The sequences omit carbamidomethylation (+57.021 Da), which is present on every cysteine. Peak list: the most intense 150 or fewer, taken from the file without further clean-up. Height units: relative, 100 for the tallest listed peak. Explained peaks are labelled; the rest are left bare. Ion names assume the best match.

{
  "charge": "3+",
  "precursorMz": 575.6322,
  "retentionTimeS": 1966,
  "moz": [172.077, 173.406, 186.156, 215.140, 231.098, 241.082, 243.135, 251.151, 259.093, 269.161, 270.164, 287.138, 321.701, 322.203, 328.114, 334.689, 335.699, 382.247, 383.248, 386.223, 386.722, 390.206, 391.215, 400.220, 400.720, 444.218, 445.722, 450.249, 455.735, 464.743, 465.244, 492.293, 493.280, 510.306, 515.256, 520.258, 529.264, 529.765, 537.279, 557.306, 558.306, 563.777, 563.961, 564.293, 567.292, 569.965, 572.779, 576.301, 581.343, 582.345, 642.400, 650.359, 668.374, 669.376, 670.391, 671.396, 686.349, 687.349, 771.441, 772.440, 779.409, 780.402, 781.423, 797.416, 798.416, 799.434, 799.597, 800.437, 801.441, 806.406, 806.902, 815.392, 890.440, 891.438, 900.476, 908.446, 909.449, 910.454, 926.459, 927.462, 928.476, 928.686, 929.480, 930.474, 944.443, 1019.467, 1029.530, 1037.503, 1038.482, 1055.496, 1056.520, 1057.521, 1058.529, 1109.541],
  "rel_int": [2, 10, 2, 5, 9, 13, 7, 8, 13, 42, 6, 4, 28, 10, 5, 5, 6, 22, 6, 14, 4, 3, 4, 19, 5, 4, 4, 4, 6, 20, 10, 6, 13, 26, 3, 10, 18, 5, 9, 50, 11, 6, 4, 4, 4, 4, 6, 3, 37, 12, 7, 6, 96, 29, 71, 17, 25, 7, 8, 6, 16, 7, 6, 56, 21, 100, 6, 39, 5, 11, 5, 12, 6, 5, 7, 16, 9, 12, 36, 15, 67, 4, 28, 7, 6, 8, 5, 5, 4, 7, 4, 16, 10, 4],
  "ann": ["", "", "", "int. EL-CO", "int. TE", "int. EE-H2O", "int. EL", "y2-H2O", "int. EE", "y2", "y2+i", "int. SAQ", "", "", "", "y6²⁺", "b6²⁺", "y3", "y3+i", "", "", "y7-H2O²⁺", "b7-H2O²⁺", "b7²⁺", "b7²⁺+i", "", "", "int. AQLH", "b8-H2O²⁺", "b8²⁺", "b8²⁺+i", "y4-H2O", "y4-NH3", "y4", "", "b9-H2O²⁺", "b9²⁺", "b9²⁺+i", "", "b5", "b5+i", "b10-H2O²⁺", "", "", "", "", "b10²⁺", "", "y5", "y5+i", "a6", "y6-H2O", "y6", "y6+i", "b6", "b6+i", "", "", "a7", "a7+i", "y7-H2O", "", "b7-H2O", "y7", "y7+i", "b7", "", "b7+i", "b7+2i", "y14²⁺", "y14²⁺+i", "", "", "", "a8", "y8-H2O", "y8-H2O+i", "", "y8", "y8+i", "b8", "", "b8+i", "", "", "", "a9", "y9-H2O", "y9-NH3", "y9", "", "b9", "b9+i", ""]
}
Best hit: LGRTELEEESAQLHL
Estimated confidence: 99%
Not ruled out: none in contention
Modifications: none
Chemical formula: C73H121N21O27
Matched intensity: 83%
From protein: DNA topoisomerase (ATP-hydrolyzing) (gyrA, A0A0D8FTI6)
Protein's organism: Ferrimicrobium acidiphilum
Specificity: one end was not made by the enzyme
Order not shown by the fragments: G2-E5, H14-L15

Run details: The specimen is from Ferrimicrobium acidiphilum DSM 19497. Peptides were produced with trypsin as the protease. The instrument in this experiment was Orbitrap Fusion; ions were fragmented by HCD.